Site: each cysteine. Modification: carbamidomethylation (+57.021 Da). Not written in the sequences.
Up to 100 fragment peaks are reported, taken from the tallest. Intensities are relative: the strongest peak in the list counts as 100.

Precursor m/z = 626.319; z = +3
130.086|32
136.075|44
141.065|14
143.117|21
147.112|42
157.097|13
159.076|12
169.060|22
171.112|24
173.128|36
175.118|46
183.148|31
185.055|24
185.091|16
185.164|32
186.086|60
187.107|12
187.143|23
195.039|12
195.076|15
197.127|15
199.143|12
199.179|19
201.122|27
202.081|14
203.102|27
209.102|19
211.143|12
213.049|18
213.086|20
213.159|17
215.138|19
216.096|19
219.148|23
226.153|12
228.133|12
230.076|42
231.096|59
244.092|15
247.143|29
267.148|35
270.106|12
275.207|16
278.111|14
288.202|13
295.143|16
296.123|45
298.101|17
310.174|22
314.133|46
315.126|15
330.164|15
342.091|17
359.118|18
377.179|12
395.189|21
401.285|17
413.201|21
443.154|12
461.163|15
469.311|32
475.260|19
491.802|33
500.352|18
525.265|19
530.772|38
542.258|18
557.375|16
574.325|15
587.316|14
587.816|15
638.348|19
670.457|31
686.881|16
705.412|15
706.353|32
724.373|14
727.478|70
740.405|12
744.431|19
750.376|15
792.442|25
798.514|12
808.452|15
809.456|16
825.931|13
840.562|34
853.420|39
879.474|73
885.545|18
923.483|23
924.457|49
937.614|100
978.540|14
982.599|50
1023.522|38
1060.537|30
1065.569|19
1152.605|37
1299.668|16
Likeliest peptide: (+42.01)-STTVFFSSVSSSTEIKK
Estimated probability: 90%
Not ruled out: none found
Mods: acetylation on the N-terminus; Molecular formula: C83H133N19O30; Calculated monoisotopic mass: 1875.9466 Da; Bonds covered: 10 of 16; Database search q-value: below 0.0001; From protein: SH3 domain-binding glutamic acid-rich-like protein 3 (zgc:153284, A0A671VR41); Neutral mass: 1875.935 Da; Residues whose order the peaks leave open: S1-T2, T3-F5, S12-I15
Peak annotations: 147.112 y1; 275.207 y2; 705.412 y6; 792.442 y7; 879.474 y8; 978.540 y9; 1065.569 y10; 1152.605 y11; 1299.668 y12; 231.096 b2; 130.086 y1-NH3; 213.086 b2-H2O; 314.133 b3-H2O; 413.201 b4-H2O; 203.102 a2

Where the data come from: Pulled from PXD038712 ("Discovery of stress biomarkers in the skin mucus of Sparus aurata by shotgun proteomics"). The sample material stems from Sparus aurata. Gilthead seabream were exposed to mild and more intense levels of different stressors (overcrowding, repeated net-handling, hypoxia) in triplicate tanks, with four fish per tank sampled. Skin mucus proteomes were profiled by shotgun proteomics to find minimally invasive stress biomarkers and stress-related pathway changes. Recorded for this sample: material: skin mucus; treatment: hypoxia. For digestion, trypsin was used. For these measurements the instrument was Q Exactive.